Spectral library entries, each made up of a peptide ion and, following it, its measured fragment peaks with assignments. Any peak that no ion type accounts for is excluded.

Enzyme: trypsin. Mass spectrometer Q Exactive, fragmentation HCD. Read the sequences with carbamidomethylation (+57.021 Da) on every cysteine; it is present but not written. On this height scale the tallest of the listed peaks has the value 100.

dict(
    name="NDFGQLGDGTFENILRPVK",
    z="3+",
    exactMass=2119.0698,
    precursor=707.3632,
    mz=[147.113, 158.092, 159.076, 169.133, 171.113, 177.102, 186.087, 197.128, 199.180, 202.082, 205.097, 212.066, 213.050, 227.175, 228.134, 230.077, 235.107, 244.093, 249.123, 263.102, 277.118, 286.139, 299.170, 320.124, 333.155, 343.233, 359.135, 360.118, 377.145, 414.199, 417.140, 499.335, 558.332, 612.419, 637.366, 694.880, 714.386, 714.882, 723.390, 725.502, 779.932, 835.451, 839.545, 863.962, 864.462, 872.473, 946.006, 968.588, 1115.656, 1273.726, 1388.753, 1445.774, 1558.856],
    int=[24, 8, 7, 12, 11, 8, 40, 21, 8, 50, 15, 10, 11, 6, 6, 100, 21, 12, 6, 11, 7, 12, 7, 24, 35, 45, 8, 15, 46, 9, 7, 38, 9, 37, 29, 11, 7, 8, 56, 18, 48, 14, 38, 8, 10, 43, 18, 31, 33, 27, 12, 40, 15],
    annotation=["y1", "internal GQ-CO", "internal GT", "internal PV-CO", "internal LG", "internal FG-CO", "internal GQ", "internal PV", "internal IL-CO", "a2", "internal FG", "b2-H2O", "b2-NH3", "internal IL", "internal NI", "b2", "internal DF-CO", "internal EN", "internal TF", "internal DF", "internal FE", "internal LGD", "internal GQL", "internal DFG", "internal FGQ", "y3", "b3-H2O", "b3-NH3", "b3", "internal QLGD", "b4-NH3", "y4", "y9²⁺", "y5", "y11²⁺", "y12²⁺", "y13-H2O²⁺", "y13-NH3²⁺", "y13²⁺", "y6", "y14²⁺", "y15-NH3²⁺", "y7", "y16-NH3²⁺", "y16-NH3²⁺ M+1", "y16²⁺", "y17²⁺", "y8", "y9", "y11", "y12", "y13", "y14"]
)
Confidence in the match: 99%